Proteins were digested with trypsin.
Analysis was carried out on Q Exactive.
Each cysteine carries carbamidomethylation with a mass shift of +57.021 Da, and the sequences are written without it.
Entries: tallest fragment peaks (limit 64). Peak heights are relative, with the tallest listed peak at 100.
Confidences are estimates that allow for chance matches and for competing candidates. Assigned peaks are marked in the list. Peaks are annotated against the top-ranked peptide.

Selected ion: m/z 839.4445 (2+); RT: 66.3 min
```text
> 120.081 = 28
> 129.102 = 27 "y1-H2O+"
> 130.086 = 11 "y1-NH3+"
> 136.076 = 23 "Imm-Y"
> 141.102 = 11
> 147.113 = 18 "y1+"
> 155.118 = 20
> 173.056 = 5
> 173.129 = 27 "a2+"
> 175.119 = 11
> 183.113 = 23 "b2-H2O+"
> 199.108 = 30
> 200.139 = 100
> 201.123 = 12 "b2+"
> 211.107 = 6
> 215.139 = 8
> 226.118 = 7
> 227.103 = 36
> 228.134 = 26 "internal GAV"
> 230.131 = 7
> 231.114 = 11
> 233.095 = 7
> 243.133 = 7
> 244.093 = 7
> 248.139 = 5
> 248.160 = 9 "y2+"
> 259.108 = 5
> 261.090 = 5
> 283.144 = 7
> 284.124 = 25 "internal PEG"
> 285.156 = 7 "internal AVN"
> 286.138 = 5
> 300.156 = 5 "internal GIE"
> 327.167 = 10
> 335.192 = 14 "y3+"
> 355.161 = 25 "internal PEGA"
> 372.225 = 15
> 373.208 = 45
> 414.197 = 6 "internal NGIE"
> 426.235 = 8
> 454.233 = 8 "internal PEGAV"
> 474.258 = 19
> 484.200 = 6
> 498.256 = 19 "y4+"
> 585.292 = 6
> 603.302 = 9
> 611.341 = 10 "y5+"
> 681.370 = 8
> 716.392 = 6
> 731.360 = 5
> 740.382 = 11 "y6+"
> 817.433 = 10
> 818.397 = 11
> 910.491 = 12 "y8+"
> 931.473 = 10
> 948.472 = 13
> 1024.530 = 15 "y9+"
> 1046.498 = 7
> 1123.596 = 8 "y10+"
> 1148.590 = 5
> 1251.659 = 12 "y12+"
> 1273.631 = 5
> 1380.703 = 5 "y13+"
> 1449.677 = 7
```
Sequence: SLPEGAVNGIEIYSTK (prob. 90%)
Molecular formula: C74H120N18O26 | Monoisotopic mass: 1676.8621 Da | Precursor mass error: +7.3 ppm | Intensity explained: 40% | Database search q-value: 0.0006 | Measured neutral mass: 1676.874 Da